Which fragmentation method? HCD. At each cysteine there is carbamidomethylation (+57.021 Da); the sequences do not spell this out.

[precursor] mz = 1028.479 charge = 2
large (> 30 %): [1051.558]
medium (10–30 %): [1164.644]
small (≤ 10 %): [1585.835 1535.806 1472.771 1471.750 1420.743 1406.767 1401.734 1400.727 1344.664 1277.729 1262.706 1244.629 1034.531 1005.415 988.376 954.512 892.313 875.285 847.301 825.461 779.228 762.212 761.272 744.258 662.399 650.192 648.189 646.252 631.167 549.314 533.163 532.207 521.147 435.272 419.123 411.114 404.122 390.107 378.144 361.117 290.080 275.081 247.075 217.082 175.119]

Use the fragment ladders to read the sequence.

The precursor at m/z 1028.479, charge 2+, has a neutral mass of 2054.943 Da.

Reading from the C-terminal end, the y series starts at water plus a proton (19.018):
y1 175.119: +156.101 = R
y3 435.272: +260.153 = a gap that fits F + L/I (order open)
y4 549.314: +114.042 = N
y5 662.399: +113.085 = L/I
y6 825.461: +163.062 = Y
y7 954.512: +129.051 = E
y8 1051.558: +97.046 = P
y9 1164.644: +113.086 = L/I
y10 1277.729: +113.085 = L/I
y11 1406.767: +129.038 = E
y12 1535.806: +129.039 = E
Gap between the last y ion and the whole peptide (MH+): 520.14 = a gap, not read here

The b ions, taken from the N-terminus, build up from a proton (1.007):
b2 247.075: +246.068 = a gap that fits D + M (order open)
b3 361.117: +114.042 = N
b4 521.147: +160.030 = C(+57.02)
b5 650.192: +129.045 = E
b6 779.228: +129.036 = E
b7 892.313: +113.085 = L/I
b8 1005.415: +113.102 = L/I

Combined: [246.068]NCEELLPEYLN[260.153]R. These steps give only the mass of each gap. L = Leu or Ile.

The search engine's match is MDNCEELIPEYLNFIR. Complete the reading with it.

246.068: MD, 246.067 by calculation
260.153: FI, 260.152 by calculation
The whole peptide comes to 2054.944 Da, against 2054.943 measured.

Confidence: 0.99
Identified fragments:
m/z 175.119: y1
m/z 247.075: b2
m/z 275.081: NC internal
m/z 290.080: CE internal
m/z 361.117: b3
m/z 390.107: DNC internal
m/z 404.122: NCE internal
m/z 419.123: CEE internal
m/z 435.272: y3
m/z 521.147: b4
m/z 532.207: CEEL internal
m/z 533.163: NCEE internal
m/z 549.314: y4
m/z 650.192: b5
m/z 662.399: y5
m/z 762.212: b6-NH3
m/z 779.228: b6
m/z 825.461: y6
m/z 875.285: b7-NH3
m/z 892.313: b7
m/z 954.512: y7
m/z 988.376: b8-NH3
m/z 1005.415: b8
m/z 1034.531: y8-NH3
m/z 1051.558: y8
m/z 1164.644: y9
m/z 1277.729: y10
m/z 1406.767: y11
m/z 1535.806: y12